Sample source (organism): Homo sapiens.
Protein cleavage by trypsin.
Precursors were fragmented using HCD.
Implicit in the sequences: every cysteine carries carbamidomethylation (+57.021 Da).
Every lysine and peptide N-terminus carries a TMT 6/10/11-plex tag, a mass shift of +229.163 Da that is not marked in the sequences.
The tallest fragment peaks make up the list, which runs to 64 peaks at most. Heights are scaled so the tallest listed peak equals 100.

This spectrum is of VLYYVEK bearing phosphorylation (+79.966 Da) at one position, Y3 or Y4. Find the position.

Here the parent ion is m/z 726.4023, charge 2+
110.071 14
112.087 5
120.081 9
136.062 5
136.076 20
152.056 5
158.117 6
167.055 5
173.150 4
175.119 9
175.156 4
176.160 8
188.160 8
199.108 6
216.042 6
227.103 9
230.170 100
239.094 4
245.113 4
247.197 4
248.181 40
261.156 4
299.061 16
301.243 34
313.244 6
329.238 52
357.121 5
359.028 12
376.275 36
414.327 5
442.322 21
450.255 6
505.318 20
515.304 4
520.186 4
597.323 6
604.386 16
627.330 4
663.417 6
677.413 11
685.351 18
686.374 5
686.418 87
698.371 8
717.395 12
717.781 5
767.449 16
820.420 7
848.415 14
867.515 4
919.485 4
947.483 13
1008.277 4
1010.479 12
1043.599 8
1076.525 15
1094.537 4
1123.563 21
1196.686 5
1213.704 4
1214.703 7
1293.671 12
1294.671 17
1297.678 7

It sits on Y3: VLY[Phospho]YVEK. The assignment to Y3 agrees with b3 at 685.351 and y4 at 767.449, while the assignment to Y4 does not.

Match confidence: 99%
Fragment assignments:
tag ion 230.17
b1 329.24
y1 376.28
a1 301.24
b2 442.32
y6 1123.56
Y immonium 136.08
y2 505.32
b3 685.35
y3 604.39
y4 767.45
b6 1076.53
b4 848.42
b5 947.48
precursor-H2O++ 717.40
y5 1010.48
precursor-H3PO4++ 677.41
a4 820.42
Y(ph) immonium 216.04
a2 414.33
a5 919.49
internal-LY[Phospho]Y 520.19